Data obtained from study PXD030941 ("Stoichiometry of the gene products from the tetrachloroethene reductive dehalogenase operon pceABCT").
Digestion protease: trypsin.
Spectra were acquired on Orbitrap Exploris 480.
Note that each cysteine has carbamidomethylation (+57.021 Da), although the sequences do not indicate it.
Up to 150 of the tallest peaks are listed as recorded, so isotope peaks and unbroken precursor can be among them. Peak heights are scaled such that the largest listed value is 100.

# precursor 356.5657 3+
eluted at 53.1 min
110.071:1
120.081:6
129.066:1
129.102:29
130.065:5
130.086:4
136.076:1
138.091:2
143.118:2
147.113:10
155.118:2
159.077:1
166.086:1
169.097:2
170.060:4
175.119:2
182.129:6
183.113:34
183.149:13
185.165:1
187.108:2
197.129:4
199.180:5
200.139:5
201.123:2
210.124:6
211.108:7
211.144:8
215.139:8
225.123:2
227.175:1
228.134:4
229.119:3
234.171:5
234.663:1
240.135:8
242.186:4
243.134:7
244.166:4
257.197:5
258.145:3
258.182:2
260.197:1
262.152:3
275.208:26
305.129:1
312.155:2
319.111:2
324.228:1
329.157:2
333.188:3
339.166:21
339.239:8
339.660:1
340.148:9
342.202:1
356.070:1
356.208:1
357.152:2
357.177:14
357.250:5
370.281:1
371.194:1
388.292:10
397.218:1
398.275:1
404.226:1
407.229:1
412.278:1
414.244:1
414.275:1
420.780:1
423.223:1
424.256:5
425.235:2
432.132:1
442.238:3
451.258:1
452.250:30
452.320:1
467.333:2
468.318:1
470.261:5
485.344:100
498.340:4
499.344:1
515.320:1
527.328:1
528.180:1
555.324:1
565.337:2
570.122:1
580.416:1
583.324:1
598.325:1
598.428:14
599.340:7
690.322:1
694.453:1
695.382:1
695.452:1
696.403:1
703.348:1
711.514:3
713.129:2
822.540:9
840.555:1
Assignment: QVELLPIKK
ID confidence: 0.99
Other candidates: none close
Chemical formula: C50H90N12O13
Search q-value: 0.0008
Precursor neutral mass: 1066.675 Da
Termini: one end was not made by the enzyme
Fragment ions:
485.34	y4+
452.25	b4-H2O+
129.10	y1-H2O+
275.21	y2+
339.17	b3-H2O+
598.43	y5+
183.15	int. LP-CO
147.11	y1+
388.29	y3+
822.54	y7-H2O+
340.15	b3-NH3+
211.14	int. LP
215.14	int. EL-CO
339.24	int. PIK
211.11	b2-NH3+
243.13	int. EL
210.12	b2-H2O+
200.14	a2+
470.26	b4+
257.20	y2-H2O+
199.18	int. LL-CO
130.09	y1-NH3+
242.19	int. IK
228.13	b2+
711.51	y6+
229.12	int. VE
565.34	b5-H2O+
467.33	y4-H2O+
258.18	y2-NH3+
201.12	int. VE-CO
225.12	int. EL-H2O
227.18	int. LL
840.56	y7+
324.23	int. LLP
452.32	int. LPIK
234.66	y4-NH3++
342.20	int. VEL
370.28	y3-H2O+
420.78	y7++
468.32	y4-NH3+